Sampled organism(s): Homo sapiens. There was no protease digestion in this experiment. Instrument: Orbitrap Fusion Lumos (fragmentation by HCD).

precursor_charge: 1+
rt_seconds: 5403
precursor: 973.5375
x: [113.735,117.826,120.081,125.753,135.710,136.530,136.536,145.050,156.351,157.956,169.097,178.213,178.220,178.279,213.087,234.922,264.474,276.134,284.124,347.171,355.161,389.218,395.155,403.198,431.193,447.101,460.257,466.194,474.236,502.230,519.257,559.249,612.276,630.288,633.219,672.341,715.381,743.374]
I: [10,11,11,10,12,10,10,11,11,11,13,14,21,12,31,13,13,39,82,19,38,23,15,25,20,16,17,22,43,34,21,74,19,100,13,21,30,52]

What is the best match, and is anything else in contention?
APDAFQIVL (confidence 99%)

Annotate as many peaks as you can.
mz,ion
630.29,b6
284.12,b3
559.25,internal-PDAFQ
743.37,b7
474.24,a5
355.16,b4
502.23,b5
715.38,a7
389.22,internal-FQI
431.19,internal-PDAF
612.28,b6-18
347.17,internal-AFQ
460.26,internal-AFQI
169.10,b2
120.08,immonium F